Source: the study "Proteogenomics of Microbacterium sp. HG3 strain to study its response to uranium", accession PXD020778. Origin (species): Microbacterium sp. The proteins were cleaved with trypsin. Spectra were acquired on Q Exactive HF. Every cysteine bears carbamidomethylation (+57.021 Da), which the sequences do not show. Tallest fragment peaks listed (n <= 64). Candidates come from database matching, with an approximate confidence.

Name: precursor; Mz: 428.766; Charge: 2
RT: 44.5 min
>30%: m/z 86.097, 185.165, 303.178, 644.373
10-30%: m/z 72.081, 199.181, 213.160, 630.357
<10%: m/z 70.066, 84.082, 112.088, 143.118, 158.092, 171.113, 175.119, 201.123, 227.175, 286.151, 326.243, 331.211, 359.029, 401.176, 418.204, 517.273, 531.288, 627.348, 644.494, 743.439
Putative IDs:
1. LVLLDQR (0.75)
2. IVLLDQR (0.25)
These differ only by I and L, which have the same mass.
Assigned peaks (first sequence):
| m/z | ion |
|---|---|
| 175.119 | y1 |
| 303.178 | y2 |
| 418.204 | y3 |
| 531.288 | y4 |
| 644.373 | y5 |
| 743.439 | y6 |
| 213.160 | b2 |
| 326.243 | b3 |
| 158.092 | y1-NH3 |
| 286.151 | y2-NH3 |
| 401.176 | y3-NH3 |
| 627.348 | y5-NH3 |
| 185.165 | a2 |
| 199.181 | internal-LL-CO |
| 227.175 | internal-LL |
| 72.081 | Imm-V |
| 86.097 | Imm-L/I |
| 112.088 | Imm-R-NH3 |